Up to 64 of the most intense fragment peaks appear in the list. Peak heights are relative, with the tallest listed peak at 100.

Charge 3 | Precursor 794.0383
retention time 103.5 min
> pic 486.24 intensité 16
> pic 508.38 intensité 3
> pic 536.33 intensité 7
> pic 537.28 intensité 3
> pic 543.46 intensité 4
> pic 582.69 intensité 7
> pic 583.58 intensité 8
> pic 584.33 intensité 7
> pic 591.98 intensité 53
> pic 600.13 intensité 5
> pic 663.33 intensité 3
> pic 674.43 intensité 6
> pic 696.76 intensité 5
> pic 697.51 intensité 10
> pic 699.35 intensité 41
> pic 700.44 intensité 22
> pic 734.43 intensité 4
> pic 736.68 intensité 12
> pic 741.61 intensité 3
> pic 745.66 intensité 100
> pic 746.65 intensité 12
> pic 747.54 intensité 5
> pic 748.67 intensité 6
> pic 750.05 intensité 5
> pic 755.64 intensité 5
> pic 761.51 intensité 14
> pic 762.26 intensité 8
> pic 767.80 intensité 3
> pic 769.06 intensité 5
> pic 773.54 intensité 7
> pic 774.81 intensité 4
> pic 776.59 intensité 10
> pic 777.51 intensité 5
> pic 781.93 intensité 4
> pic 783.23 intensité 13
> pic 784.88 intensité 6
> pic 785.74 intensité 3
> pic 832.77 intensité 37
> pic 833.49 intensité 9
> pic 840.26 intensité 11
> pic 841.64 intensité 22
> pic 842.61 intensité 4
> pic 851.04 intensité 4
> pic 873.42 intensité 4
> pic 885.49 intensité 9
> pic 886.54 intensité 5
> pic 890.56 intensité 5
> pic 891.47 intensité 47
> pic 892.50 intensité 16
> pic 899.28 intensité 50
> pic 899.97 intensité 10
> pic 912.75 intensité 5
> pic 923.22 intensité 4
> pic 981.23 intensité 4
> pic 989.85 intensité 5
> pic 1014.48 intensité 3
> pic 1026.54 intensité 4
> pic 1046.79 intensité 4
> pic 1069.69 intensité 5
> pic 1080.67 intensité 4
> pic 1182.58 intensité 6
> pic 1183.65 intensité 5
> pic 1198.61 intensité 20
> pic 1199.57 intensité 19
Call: SLAMT(ph)PPLPPLPEASVYDMDR
Confidence: 70%
Competing matches: S(ph)LAMTPPLPPLPEASVYDMDR [30%]
Same sequence; the site is what is uncertain.
Protein match: Sorbin and SH3 domain containing 1 (Sorbs1, A0A5F8MPJ2); Organism: Mus musculus; Measured neutral mass: 2379.093 Da
Peak identities for the first candidate: 486.24: b5-98 | 536.33: y4 | 591.98: y10^2 | 663.33: b6-18 | 699.35: y5 | 700.44: y5 iso1 | 745.66: y13^2 | 761.51: prec-98^3 | 832.77: b16-18^2 | 841.64: b16^2 or y15-18^2 | 873.42: b8-18 | 885.49: y7 | 886.54: y7 iso1 | 891.47: b8 | 892.50: b8 iso1 | 899.28: y16^2 | 1182.58: y10 | 1183.65: y10 iso1 | 1198.61: b11

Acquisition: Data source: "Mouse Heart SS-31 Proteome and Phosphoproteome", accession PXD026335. The origin of the sample is Mus musculus. The study asks how aging changes the heart proteome and phosphoproteome in mice, and whether the mitochondria-targeted peptide elamipretide (SS-31) reverses these changes. Hearts from young mice, old mice, and old mice treated with elamipretide for 8 weeks were analysed by label-free shotgun proteomics. Recorded for this sample: material: heart; extract: phosphopeptide enrichment (Fe-IMAC); method: LTQ Orbitrap Velos, CID ion trap MS/MS. Protein digestion was performed with trypsin. Fragmentation used: CID. Expect fragment mass errors of up to 0.5 m/z.